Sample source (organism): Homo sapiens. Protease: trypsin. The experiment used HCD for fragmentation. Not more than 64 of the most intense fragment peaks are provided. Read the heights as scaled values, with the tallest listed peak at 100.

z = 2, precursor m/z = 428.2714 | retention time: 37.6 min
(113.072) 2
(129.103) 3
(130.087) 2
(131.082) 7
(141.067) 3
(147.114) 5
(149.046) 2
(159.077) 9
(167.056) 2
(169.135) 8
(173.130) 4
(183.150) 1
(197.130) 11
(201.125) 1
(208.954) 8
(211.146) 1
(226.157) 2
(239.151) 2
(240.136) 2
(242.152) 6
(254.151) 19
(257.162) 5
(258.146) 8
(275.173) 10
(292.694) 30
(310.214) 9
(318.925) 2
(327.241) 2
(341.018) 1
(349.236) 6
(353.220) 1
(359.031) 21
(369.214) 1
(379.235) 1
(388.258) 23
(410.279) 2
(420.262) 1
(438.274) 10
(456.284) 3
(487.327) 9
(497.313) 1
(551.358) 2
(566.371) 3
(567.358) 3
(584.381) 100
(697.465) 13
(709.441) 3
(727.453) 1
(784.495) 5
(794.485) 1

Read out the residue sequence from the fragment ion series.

The precursor at m/z 428.2714 with charge 2+ has a neutral mass of 854.528 Da.

From the C-terminus, the y series, with water plus one proton (19.018) as its origin:
y1 147.114: +128.096 = K
y2 275.173: +128.059 = Q
y3 388.258: +113.085 = L/I
y4 487.327: +99.069 = V
y5 584.381: +97.054 = P
y6 697.465: +113.084 = L/I
y7 784.495: +87.030 = S
From the last y ion to the intact peptide (MH+): 71.04 = A

b fragments, read from the N-terminus, starting with one proton (1.007):
b2 159.077: +158.070 = a gap that may be A + S, or G + T (this step gives no order)
b4 369.214: +210.137 = a gap that may be L/I + P (this step gives no order)

Assigned peptide ASLPVLQK, theoretical mass 854.523 Da. The masses do not tell L from I, so that choice is not read from the ladders.

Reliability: 99%
Ions assigned:
* 584.38 = y5
* 292.69 = y5^2+
* 388.26 = y3
* 254.15 = b3-18
* 697.47 = y6
* 197.13 = int(PV)
* 438.27 = int(PVLQ)
* 275.17 = y2
* 159.08 = b2
* 487.33 = y4
* 310.21 = int(LPV)
* 169.14 = int(PV-28)
* 258.15 = y2-17
* 131.08 = a2
* 349.24 = y6^2+
* 242.15 = int(LQ)
* 257.16 = y2-18
* 784.50 = y7
* 147.11 = y1
* 173.13 = int(SL-28)
* 129.10 = y1-18
* 141.07 = b2-18
* 567.36 = y5-17
* 130.09 = y1-17
* 201.13 = int(SL)
* 183.15 = int(LP-28)
* 211.15 = int(LP)
* 369.21 = b4